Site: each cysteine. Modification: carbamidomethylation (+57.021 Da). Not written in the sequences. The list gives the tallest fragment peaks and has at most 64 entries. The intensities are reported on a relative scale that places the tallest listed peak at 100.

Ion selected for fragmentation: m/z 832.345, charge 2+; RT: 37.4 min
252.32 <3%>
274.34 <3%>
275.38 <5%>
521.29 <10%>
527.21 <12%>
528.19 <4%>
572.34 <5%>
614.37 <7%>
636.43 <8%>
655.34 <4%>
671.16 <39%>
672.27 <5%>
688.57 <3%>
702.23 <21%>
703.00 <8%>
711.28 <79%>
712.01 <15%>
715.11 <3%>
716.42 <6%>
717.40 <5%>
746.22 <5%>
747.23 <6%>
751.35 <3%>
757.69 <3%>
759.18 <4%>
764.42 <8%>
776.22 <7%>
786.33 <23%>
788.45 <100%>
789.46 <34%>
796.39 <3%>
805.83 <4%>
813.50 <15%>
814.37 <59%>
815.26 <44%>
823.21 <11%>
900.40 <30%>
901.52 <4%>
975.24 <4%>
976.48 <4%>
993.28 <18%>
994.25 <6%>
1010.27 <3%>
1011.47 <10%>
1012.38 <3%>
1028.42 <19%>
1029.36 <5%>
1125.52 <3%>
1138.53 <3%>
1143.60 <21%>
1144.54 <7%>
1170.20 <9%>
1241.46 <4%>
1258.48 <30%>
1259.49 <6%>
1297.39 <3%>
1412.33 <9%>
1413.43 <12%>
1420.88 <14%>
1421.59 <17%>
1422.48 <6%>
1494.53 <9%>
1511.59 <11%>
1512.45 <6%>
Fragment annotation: 252.32 -> y2 | 527.21 -> y4 | 614.37 -> y5 | 671.16 -> y6 | 786.33 -> y7 | 900.40 -> y8 | 1028.42 -> y9 | 1143.60 -> y10 | 572.34 -> y10++ | 1258.48 -> y11 | 1421.59 -> y12 | 711.28 -> y12++ | 521.29 -> b4 | 764.42 -> b6 | 993.28 -> b8 | 1297.39 -> b11 | 1412.33 -> b12 | 1511.59 -> b13 | 1011.47 -> y9-NH3 | 1125.52 -> y10-H2O | 1241.46 -> y11-NH3 | 702.23 -> y12-H2O++ | 746.22 -> b6-H2O | 747.23 -> b6-NH3 | 976.48 -> b8-NH3 | 1494.53 -> b13-NH3 | 823.21 -> parent-H2O++ | 528.19 -> y4 iso1 | 672.27 -> y6 iso1 | 901.52 -> y8 iso1 | 994.25 -> b8 iso1 | 1012.38 -> y9-NH3 iso1 | 1029.36 -> y9 iso1 | 1144.54 -> y10 iso1 | 1259.49 -> y11 iso1 | 1422.48 -> y12 iso1 | 1512.45 -> b13 iso1
Peptide matches:
1) IEYDDQNDGSCDVK(+6.02) (very strong)
Formula: C60[13C]6H100N18O30S
Share of listed intensity explained: 55%
Protein's organism: Mus musculus
Order not shown by the fragments: I1-E2

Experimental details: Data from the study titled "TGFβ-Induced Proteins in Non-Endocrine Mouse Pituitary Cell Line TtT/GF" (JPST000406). Source organism: Mus musculus. Sample details: strain: TtT/GF; material: cultured cells; silac mix: vehicle (light) and SB431542 TGFβ receptor I inhibitor (heavy); fraction: fraction 1. The protease used was trypsin. Spectra were acquired on LTQ Orbitrap. Low-resolution MS/MS; allow 0.5 m/z on fragment masses.